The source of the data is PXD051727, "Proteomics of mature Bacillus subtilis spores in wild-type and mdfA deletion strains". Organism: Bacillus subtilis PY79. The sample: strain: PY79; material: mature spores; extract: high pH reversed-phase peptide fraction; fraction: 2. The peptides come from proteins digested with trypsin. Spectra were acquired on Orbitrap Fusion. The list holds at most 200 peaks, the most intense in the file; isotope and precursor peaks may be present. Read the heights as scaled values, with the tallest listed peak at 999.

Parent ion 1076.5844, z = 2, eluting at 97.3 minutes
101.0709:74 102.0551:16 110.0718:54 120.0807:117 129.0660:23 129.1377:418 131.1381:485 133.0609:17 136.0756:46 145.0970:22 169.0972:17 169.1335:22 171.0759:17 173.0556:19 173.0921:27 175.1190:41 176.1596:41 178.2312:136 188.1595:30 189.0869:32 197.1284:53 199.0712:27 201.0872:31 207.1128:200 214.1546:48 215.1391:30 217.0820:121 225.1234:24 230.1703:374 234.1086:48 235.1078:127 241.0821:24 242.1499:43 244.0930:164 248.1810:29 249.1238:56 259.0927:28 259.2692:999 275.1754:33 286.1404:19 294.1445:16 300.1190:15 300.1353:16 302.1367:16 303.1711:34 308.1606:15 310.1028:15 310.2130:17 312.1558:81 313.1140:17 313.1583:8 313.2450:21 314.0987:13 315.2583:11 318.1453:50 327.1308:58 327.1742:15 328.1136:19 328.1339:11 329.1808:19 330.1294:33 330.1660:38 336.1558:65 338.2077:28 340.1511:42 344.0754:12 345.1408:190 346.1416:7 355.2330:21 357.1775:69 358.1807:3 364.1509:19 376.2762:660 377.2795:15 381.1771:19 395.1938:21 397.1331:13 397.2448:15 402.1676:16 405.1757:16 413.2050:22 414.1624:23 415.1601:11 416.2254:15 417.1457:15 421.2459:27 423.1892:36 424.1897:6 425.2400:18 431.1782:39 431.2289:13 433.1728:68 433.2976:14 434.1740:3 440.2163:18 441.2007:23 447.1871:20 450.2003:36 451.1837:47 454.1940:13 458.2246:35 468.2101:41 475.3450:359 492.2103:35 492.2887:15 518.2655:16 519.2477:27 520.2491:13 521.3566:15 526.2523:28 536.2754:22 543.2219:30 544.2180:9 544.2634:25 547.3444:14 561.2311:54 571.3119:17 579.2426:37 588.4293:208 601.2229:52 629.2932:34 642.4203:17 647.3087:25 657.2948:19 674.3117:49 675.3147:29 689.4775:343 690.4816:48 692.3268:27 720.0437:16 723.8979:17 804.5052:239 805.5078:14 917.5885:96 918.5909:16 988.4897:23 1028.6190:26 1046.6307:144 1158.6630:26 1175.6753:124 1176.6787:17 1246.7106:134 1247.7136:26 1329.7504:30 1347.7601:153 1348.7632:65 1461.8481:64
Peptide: SFTDQLLTAEEIDTLVK[+229.1629], almost certain, 99%
Modified residues: a TMT 6/10/11-plex tag on K17
Chemical formula: C93[13C]4H159N20[15N]O33
Theoretical neutral mass: 2151.1514 Da
Precursor error: +1.3 ppm
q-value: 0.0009
Measured neutral mass: 2151.154 Da
Residues whose order the peaks leave open: S1-F2
Fragment matches:
mz,ion
376.2762,y1
475.3450,y2
588.4293,y3
689.4775,y4
804.5052,y5
917.5885,y6
1046.6307,y7
1175.6753,y8
1246.7106,y9
1347.7601,y10
235.1078,b2
336.1558,b3
451.1837,b4
579.2426,b5
692.3268,b6
1028.6190,y7-H2O
1329.7504,y10-H2O
318.1453,b3-H2O
433.1728,b4-H2O
561.2311,b5-H2O
674.3117,b6-H2O
207.1128,a2
308.1606,a3
423.1892,a4
145.0970,int(TA-CO)
173.0921,int(TA)
189.0869,int(TD-CO)
197.1284,int(LT-H2O)
199.0712,int(TD-H2O)
201.0872,int(AE)
214.1546,int(QL-CO)
215.1391,int(LT)
217.0820,int(TD)
241.0821,int(EE-H2O)
242.1499,int(QL)
244.0930,int(DQ)
249.1238,int(FT)
259.0927,int(EE)
302.1367,int(TAE)
312.1558,int(IDT-H2O)
327.1308,int(TDQ-H2O)
330.1294,int(AEE)
330.1660,int(IDT)
345.1408,int(TDQ)
346.1416,int(FTD-H2O)
355.2330,int(QLL)
357.1775,int(DQL)
364.1509,int(FTD)
431.1782,int(TAEE)
458.2246,int(TDQL)
492.2103,int(FTDQ)
101.0709,Q immonium
102.0551,E immonium
120.0807,F immonium
230.1703,whole tag
129.1377,tag reporter
131.1381,tag reporter
313.1583,int(IDT-H2O) 13C
328.1339,int(TDQ-H2O) 13C
358.1807,int(DQL) 13C
377.2795,y1 13C
424.1897,a4 13C
434.1740,b4-H2O 13C
675.3147,b6-H2O 13C
690.4816,y4 13C
805.5078,y5 13C
918.5909,y6 13C
1176.6787,y8 13C
1247.7136,y9 13C
1348.7632,y10 13C